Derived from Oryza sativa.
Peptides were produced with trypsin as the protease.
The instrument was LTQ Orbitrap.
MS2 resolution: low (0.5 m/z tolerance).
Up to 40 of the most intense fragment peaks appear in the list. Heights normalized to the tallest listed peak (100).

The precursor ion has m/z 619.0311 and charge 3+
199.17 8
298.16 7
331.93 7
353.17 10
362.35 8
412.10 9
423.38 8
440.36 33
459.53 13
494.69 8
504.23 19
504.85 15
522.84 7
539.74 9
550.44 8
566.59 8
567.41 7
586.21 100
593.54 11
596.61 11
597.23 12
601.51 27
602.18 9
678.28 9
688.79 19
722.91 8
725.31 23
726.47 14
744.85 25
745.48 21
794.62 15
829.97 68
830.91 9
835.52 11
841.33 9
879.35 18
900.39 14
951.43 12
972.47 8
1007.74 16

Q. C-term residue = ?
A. Arginine, i.e. R.

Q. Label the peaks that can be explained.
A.
m/z 412.10: y8++
m/z 440.36: y9++
m/z 459.53: y15+++
m/z 504.23: y11++
m/z 586.21: y19+++
m/z 593.54: b6+
m/z 596.61: y13++
m/z 688.79: y15++
m/z 725.31: y7+
m/z 726.47: y7+ 13C
m/z 744.85: y16++
m/z 794.62: y17++
m/z 829.97: y18++
m/z 841.33: b19++
m/z 1007.74: y11+

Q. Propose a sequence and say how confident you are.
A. VPAVLLALAGAGPGEGVAHR
Confidence: confident
Next best: none in contention